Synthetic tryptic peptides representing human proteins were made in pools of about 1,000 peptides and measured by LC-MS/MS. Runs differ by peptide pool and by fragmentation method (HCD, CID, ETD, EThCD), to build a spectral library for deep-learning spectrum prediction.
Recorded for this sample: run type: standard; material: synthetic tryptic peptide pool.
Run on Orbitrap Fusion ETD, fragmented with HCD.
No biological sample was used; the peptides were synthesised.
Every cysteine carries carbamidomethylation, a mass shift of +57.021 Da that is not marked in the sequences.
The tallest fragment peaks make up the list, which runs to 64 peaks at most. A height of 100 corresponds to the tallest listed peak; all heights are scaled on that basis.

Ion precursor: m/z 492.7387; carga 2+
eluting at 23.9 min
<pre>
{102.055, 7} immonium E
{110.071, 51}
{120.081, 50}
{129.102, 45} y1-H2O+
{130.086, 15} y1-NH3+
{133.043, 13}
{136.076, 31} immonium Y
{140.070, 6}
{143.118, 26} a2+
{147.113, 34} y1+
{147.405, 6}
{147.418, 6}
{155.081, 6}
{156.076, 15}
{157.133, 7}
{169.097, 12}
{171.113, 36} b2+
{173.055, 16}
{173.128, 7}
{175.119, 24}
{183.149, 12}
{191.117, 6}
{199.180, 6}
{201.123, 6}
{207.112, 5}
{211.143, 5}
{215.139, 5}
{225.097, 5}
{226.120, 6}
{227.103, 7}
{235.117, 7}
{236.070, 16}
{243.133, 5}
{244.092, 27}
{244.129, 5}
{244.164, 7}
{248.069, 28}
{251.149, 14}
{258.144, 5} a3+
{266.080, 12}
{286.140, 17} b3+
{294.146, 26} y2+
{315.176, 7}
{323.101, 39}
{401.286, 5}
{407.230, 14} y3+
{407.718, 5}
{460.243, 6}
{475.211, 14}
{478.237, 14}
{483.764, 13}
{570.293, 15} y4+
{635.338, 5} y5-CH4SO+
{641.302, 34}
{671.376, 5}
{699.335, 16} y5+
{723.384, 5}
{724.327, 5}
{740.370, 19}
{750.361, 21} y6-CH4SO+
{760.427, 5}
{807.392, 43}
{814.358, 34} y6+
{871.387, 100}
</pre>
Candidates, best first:
1) GIDEYLM[Oxidation]K - 0.99
Elemental formula: C43H69N9O15S; Precursor mass error: -0.5 ppm; Explained intensity: 32%; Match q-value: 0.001; Precursor neutral mass: 983.463 Da; Order taken from the database: G1-I2